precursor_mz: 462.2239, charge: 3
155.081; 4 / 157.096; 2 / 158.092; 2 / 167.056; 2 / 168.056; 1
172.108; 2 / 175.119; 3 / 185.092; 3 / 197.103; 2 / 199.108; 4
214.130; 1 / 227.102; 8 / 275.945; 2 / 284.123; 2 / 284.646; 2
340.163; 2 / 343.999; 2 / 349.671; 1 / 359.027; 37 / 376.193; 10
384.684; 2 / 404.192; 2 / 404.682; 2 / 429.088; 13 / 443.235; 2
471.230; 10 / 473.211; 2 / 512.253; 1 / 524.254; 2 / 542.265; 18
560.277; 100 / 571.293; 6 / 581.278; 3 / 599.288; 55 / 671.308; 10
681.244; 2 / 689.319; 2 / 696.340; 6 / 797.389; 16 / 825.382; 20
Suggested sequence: GRQEAGPEPSGSGR
Chance of being right: 0.99
Theoretical neutral mass: 1383.6491 Da; Error: +0.6 ppm; Intensity explained: 81%; Cleavages seen: 8 of 13; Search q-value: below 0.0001; Source protein: Podocin (NPHS2, Q9NP85); Residues: 37-50; Stretches of unproven order: G1-R2, Q3-E4, P9-S10, G11-G13
Peak annotations:
* 155.081 = int. GP
* 157.096 = int. PS-CO
* 158.092 = y1-NH3
* 175.119 = y1
* 185.092 = int. PS
* 197.103 = b2-NH3
* 199.108 = int. PE-CO
* 214.130 = b2
* 227.102 = int. PE
* 284.123 = int. GPE
* 340.163 = b7-NH3 2+
* 376.193 = y4
* 384.684 = y8-H2O 2+
* 404.192 = b8-H2O 2+
* 404.682 = b8-NH3 2+
* 443.235 = a4
* 471.230 = b4
* 524.254 = b5-H2O
* 542.265 = b5
* 560.277 = y6
* 571.293 = a6
* 581.278 = b6-H2O
* 599.288 = b6
* 671.308 = y7-H2O
* 689.319 = y7
* 696.340 = b7
* 797.389 = a8
* 825.382 = b8

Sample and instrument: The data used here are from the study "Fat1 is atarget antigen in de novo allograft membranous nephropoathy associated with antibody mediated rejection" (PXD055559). organism=Homo sapiens. The study searched for the target antigen of PLA2R-negative de novo membranous nephropathy in kidney allografts by laser microdissection of glomeruli and mass spectrometry. Glomeruli from de novo membranous nephropathy cases with concurrent antibody-mediated rejection were analysed. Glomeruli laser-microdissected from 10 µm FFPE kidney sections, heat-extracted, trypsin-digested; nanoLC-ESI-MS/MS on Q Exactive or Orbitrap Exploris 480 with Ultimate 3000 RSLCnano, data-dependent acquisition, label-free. Recorded for this sample: material: kidney allograft glomeruli (laser-microdissected, FFPE). The proteins underwent trypsin digestion.